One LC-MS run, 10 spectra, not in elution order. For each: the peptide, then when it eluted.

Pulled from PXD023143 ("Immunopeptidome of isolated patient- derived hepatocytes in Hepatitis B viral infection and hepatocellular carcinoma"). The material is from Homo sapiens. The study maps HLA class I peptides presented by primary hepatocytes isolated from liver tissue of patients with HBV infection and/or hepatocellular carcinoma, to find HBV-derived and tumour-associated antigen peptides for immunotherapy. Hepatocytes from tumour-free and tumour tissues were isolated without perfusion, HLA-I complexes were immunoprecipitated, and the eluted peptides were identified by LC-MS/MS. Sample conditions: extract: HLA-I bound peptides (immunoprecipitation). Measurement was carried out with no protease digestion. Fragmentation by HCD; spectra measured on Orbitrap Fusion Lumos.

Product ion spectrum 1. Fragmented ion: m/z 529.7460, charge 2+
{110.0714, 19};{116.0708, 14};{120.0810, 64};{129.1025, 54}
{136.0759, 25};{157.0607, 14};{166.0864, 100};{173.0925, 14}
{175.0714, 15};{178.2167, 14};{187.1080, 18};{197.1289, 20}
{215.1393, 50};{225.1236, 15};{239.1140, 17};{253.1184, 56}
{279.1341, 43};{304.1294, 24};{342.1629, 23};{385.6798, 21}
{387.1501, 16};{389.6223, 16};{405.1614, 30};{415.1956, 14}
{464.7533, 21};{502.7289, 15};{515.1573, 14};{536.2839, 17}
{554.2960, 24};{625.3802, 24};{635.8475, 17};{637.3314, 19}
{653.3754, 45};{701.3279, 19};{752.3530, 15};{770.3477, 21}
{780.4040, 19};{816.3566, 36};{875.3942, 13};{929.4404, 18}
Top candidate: ELKNSM(ox)SSF
P(correct): 99%
What each peak is: F immonium (120.0810), y1 (166.0864), a2 (215.1393), b2-H2O (225.1236), y2 (253.1184), b5-H2O (554.2960), b6-H2O (701.3279), y7-CH4SO (752.3530), y7 (816.3566), b8-H2O (875.3942), y8 (929.4404)
tR = 35.2 min

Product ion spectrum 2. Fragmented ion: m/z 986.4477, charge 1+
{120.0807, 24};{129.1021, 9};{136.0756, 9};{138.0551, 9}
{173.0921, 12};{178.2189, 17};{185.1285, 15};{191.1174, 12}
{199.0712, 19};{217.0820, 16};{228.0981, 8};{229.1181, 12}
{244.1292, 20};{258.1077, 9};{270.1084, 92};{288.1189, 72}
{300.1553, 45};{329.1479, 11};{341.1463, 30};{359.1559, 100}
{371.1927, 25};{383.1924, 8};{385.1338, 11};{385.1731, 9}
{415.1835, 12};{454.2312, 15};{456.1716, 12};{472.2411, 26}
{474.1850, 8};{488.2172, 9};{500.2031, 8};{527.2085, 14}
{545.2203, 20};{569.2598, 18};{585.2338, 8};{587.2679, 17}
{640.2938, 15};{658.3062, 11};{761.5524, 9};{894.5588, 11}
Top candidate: DTAALDAFY
P(correct): 99%
What each peak is: F immonium (120.0807), Y immonium (136.0756), internal TA (173.0921), internal AL (185.1285), b2 (217.0820), internal LD (229.1181), internal TAA (244.1292), b3 (288.1189), internal ALD (300.1553), y2 (329.1479), b4-H2O (341.1463), b4 (359.1559), internal AALD (371.1927), b5-H2O (454.2312), b5 (472.2411), b6-H2O (569.2598), b6 (587.2679), b7-H2O (640.2938), b7 (658.3062)
tR = 77.0 min

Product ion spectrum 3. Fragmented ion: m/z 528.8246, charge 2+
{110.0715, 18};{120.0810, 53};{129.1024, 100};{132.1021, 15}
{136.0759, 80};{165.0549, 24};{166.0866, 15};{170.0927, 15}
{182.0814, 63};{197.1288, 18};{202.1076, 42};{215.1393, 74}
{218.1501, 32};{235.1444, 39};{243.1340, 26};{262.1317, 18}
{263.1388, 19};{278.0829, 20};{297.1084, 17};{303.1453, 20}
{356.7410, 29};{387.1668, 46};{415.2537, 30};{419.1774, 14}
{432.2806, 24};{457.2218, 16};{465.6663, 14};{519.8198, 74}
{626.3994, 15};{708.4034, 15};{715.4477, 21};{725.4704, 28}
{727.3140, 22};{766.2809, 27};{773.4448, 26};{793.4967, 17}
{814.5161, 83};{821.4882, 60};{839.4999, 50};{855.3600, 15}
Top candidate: EIVDRILKA
P(correct): 98%
What each peak is: a2 (215.1393), y2 (218.1501), b2 (243.1340), precursor-H2O^2 (519.8198), b6-H2O (708.4034), y6 (715.4477), y7 (814.5161), b7-H2O (821.4882), b7 (839.4999)
tR = 54.1 min

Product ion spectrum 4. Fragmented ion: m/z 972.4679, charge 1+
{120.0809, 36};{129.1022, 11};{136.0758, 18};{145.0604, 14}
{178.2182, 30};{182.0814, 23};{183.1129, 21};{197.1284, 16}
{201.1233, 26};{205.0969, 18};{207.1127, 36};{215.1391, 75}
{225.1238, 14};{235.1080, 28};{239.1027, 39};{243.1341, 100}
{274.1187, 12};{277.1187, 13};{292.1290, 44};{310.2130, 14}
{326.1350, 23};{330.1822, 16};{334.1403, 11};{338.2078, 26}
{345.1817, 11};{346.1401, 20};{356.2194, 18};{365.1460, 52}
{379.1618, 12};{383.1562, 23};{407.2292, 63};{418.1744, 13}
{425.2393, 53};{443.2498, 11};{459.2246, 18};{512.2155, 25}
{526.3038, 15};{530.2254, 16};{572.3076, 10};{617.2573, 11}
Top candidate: EIISFGSGY
P(correct): 99%
What each peak is: F immonium (120.0809), Y immonium (136.0758), internal GS (145.0604), y1 (182.0814), internal IS-H2O (183.1129), internal IS (201.1233), internal FG (205.0969), internal SF-CO (207.1127), a2 (215.1391), internal SF (235.1080), y2 (239.1027), b2 (243.1341), internal SFG-H2O (274.1187), internal SFG (292.1290), y3 (326.1350), b3 (356.2194), y4-H2O (365.1460), internal SFGS (379.1618), y4 (383.1562), b4-H2O (425.2393), b4 (443.2498), y5-H2O (512.2155), y5 (530.2254), b5-H2O (572.3076), y6 (617.2573)
tR = 74.3 min

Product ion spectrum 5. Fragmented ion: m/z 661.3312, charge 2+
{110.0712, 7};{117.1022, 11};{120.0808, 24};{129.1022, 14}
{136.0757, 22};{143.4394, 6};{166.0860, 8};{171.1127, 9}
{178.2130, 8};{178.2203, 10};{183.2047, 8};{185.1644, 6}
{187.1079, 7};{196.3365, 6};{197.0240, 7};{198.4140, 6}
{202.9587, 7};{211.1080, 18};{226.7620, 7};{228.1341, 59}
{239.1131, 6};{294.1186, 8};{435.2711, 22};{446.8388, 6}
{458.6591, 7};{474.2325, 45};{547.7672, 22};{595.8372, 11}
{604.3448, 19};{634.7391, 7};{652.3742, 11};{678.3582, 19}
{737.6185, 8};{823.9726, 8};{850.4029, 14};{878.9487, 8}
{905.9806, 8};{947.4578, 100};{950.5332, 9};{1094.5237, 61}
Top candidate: VQFPGDQDLRF
P(correct): 99%
What each peak is: F immonium (120.0808), y1 (166.0860), b2-NH3 (211.1080), b2 (228.1341), y3 (435.2711), y8^2 (474.2325), y9^2 (547.7672), y5 (678.3582), y7 (850.4029), y8 (947.4578), y9 (1094.5237)
tR = 73.2 min

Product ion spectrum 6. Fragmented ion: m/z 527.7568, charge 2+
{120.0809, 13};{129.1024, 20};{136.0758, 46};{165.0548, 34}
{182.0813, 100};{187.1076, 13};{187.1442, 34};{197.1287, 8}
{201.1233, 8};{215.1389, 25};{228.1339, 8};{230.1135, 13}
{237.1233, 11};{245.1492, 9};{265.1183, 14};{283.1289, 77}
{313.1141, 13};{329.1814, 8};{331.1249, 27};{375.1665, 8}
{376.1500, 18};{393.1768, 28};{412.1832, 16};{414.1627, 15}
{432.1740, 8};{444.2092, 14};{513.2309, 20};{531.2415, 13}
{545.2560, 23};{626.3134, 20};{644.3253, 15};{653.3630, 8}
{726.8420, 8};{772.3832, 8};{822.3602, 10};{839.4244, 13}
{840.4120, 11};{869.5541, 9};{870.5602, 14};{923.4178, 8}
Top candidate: ITNDTVQTY
P(correct): 99%
What each peak is: Y immonium (136.0758), y1 (182.0813), a2 (187.1442), b2-H2O (197.1287), internal TV (201.1233), b2 (215.1389), internal VQ (228.1339), internal QT (230.1135), y2-H2O (265.1183), y2 (283.1289), internal TND-H2O (313.1141), b3 (329.1814), internal TND (331.1249), y3-H2O (393.1768), internal TNDT (432.1740), b4 (444.2092), b5 (545.2560), b6-H2O (626.3134), b6 (644.3253), b7 (772.3832), y7-H2O (822.3602), y8-H2O (923.4178)
tR = 42.7 min

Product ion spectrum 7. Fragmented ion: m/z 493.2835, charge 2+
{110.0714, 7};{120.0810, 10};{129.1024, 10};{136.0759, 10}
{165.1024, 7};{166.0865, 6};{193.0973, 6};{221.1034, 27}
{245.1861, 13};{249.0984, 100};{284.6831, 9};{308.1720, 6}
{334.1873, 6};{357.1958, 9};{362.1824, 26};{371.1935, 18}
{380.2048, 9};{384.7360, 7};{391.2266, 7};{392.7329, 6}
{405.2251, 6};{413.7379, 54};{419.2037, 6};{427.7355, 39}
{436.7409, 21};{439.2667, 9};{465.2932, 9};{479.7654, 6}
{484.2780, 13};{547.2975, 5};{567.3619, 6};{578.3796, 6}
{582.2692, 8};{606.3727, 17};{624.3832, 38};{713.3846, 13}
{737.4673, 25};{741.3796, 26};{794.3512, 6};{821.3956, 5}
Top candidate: (pyro)-QHLGKGHLL
P(correct): 99%
What each peak is: H immonium (110.0714), a2 (221.1034), y2 (245.1861), b2 (249.0984), internal HLG (308.1720), a3 (334.1873), b3 (362.1824), b7^2 (371.1935), internal GKGH (380.2048), b4 (419.2037), b8^2 (427.7355), y4 (439.2667), precursor-H2O^2 (484.2780), b5 (547.2975), y5 (567.3619), y6 (624.3832), a7 (713.3846), y7 (737.4673), b7 (741.3796)
tR = 43.8 min

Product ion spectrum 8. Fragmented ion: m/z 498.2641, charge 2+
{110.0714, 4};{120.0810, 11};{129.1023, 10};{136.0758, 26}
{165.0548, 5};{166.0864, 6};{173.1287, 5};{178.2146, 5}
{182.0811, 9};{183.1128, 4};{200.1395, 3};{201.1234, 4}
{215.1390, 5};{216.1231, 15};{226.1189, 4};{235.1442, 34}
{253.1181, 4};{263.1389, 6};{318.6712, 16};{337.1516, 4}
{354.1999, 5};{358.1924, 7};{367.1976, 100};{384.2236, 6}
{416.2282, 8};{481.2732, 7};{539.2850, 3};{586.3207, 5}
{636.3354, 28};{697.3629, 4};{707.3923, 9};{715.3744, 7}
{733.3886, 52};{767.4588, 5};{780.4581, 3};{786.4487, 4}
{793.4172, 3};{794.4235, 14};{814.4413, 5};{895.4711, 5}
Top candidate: YVPPTGKSF
P(correct): 99%
What each peak is: F immonium (120.0810), Y immonium (136.0758), y1 (166.0864), a2 (235.1442), y2 (253.1181), b2 (263.1389), y6^2 (318.6712), y7-H2O^2 (358.1924), y7^2 (367.1976), internal PTGK (384.2236), internal PPTGK (481.2732), y5 (539.2850), y6 (636.3354), y7-H2O (715.3744), y7 (733.3886), y8-H2O (814.4413)
tR = 45.8 min

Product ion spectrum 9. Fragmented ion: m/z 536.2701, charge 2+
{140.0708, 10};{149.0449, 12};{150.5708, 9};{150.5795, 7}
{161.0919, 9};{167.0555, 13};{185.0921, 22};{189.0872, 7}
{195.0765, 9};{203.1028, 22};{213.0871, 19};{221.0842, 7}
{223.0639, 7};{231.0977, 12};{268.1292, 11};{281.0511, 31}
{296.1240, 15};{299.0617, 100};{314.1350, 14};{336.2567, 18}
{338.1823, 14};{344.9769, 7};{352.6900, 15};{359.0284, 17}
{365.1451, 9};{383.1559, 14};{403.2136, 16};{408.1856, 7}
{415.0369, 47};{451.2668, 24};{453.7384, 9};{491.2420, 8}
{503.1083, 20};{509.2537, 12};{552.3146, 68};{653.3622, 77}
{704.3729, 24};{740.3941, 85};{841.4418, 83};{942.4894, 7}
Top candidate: ETTSTTLRY
P(correct): 99%
What each peak is: internal TS-CO (161.0919), internal TS (189.0872), a2 (203.1028), b2-H2O (213.0871), b2 (231.0977), b3-H2O (314.1350), y2 (338.1823), y3 (451.2668), y4 (552.3146), y5 (653.3622), y6 (740.3941), y7 (841.4418), y8 (942.4894)
tR = 118.7 min

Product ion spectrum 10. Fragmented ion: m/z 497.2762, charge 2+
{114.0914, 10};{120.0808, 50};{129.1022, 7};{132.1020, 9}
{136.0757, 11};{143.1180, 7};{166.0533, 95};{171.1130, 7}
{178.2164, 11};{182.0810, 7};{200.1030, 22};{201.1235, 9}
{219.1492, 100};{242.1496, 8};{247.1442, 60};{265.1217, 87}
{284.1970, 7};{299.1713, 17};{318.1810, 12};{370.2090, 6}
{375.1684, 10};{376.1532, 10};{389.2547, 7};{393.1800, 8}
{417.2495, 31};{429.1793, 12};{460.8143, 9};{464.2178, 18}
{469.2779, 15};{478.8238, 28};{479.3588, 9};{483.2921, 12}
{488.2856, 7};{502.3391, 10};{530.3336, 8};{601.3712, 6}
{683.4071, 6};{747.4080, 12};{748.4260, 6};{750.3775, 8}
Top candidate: FVIGIAQVM(ox)
P(correct): 99%
What each peak is: F immonium (120.0808), internal IG-CO (143.1180), y1 (166.0533), internal IG (171.1130), internal AQ (200.1030), y2-CH4SO (201.1235), a2 (219.1492), internal GIA (242.1496), b2 (247.1442), y2 (265.1217), internal IGI (284.1970), internal AQV (299.1713), internal GIAQ (370.2090), y3-H2O (375.1684), y3-NH3 (376.1532), a4 (389.2547), y3 (393.1800), b4 (417.2495), y4 (464.2178), a5 (502.3391), b5 (530.3336), b6 (601.3712), y7-CH4SO (683.4071), y7 (747.4080)
tR = 79.4 min